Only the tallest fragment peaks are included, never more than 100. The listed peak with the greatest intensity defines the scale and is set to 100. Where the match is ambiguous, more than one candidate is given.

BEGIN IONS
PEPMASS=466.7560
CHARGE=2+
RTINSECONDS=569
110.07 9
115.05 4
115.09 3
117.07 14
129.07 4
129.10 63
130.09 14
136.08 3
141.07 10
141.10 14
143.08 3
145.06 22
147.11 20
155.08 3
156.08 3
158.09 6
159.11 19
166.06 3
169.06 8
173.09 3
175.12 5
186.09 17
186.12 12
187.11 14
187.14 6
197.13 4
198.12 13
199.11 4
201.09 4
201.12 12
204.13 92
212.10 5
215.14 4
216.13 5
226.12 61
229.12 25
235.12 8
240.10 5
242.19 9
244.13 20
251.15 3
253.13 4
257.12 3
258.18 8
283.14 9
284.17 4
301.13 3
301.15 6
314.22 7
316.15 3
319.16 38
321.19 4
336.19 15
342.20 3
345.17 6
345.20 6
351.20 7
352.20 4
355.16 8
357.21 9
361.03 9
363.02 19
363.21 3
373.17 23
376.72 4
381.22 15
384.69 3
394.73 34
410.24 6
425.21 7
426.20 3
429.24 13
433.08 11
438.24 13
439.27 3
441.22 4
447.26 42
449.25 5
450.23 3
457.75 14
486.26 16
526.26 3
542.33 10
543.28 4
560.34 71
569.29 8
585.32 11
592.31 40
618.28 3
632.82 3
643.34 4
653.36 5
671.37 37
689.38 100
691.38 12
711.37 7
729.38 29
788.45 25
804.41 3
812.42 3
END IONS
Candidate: GSVEIKDGK, 0.99
Mods: none; Chemical formula: C39H69N11O15; Theoretical neutral mass: 931.4975 Da; Order taken from the database: none
Ion assignments:
147.11 y1
204.13 y2
319.16 y3
447.26 y4
560.34 y5
689.38 y6
345.20 y6++
788.45 y7
394.73 y7++
438.24 y8++
145.06 b2
244.13 b3
373.17 b4
486.26 b5
729.38 b7
129.10 y1-H2O
130.09 y1-NH3
186.12 y2-H2O
187.11 y2-NH3
301.15 y3-H2O
429.24 y4-H2O
542.33 y5-H2O
671.37 y6-H2O
336.19 y6-H2O++
226.12 b3-H2O
355.16 b4-H2O
711.37 b7-H2O
117.07 a2
216.13 a3
345.17 a4
457.75 p-H2O++
201.12 int. VE-CO
229.12 int. VE
242.19 int. IK
316.15 int. SVE
342.20 int. VEI
357.21 int. IKD

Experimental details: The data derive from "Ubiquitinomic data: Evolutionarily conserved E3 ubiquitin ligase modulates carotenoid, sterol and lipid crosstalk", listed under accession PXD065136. Derived from Phaffia rhodozyma. Experimental condition: strain: CBS 6938; material: cells; time: 12 h culture; extract: K-ε-GG ubiquitin remnant peptide enrichment. Protein cleavage by trypsin. Mass spectrometer: Q Exactive HF-X. Fragmentation method: HCD.